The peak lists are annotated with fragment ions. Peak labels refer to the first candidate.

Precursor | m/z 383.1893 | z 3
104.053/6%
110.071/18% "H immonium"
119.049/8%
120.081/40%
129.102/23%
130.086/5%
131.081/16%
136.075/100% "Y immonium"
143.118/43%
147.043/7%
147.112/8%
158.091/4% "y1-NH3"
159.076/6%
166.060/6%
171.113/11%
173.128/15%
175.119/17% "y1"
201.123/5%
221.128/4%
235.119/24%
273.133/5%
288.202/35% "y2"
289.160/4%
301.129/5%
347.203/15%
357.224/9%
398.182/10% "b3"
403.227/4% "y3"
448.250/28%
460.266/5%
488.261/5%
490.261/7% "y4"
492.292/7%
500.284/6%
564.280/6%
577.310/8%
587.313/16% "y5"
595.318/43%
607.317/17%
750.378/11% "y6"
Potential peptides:
1) YPHYPSDLR [very strong, 99%]
Modified residues: none; Molecular formula: C53H74N14O15; Theoretical neutral mass: 1146.5458 Da; Precursor error: +0.2 ppm; Explained intensity: 36%; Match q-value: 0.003; Observed mass: 1146.546 Da; Order not shown by the fragments: Y1-H3

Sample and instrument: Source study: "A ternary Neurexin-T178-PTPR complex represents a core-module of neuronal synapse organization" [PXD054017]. Species listed for the study: Mus musculus and Rattus norvegicus. Experimental condition: material: brain membrane fraction; treatment: none (input membranes); method: Q Exactive HF-X, HCD top25. Proteins were digested with trypsin. Which fragmentation method? HCD.